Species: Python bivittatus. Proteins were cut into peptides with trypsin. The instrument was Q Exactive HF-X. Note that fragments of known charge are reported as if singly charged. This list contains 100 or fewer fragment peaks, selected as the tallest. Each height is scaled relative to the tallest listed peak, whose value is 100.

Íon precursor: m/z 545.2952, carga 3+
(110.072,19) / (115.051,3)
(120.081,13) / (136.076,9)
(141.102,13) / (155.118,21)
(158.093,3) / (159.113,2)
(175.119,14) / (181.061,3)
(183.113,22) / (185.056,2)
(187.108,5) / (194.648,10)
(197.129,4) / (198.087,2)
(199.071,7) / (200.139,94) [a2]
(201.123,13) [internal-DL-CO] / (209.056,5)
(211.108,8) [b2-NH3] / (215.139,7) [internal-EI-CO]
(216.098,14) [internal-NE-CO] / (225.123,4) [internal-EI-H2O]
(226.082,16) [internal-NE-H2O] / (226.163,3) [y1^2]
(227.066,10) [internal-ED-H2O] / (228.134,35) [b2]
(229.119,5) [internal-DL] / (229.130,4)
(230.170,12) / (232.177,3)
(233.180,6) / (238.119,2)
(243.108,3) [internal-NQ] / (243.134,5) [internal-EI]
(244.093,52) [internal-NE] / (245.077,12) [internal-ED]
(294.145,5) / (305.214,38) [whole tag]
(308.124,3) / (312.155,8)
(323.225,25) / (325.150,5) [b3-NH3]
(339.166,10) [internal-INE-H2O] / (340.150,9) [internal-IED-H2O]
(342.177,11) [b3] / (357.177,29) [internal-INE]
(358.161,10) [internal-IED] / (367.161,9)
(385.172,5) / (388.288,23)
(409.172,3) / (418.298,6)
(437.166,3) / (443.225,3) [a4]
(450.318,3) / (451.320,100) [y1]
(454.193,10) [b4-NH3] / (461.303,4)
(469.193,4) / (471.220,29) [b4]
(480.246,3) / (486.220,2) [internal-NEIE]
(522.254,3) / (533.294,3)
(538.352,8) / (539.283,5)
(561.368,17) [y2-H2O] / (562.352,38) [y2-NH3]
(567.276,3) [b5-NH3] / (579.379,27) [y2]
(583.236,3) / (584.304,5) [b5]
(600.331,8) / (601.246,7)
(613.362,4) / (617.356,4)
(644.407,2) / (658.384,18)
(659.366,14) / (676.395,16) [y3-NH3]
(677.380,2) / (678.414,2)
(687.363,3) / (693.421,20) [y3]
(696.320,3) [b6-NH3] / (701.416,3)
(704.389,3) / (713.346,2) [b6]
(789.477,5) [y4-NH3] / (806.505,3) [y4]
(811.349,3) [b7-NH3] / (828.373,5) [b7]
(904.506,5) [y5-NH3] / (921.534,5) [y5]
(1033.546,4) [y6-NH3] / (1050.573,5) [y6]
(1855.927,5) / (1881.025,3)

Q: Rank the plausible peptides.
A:
1) NINEIEDLNQK(tmtpro) 0.99

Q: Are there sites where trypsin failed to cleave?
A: None.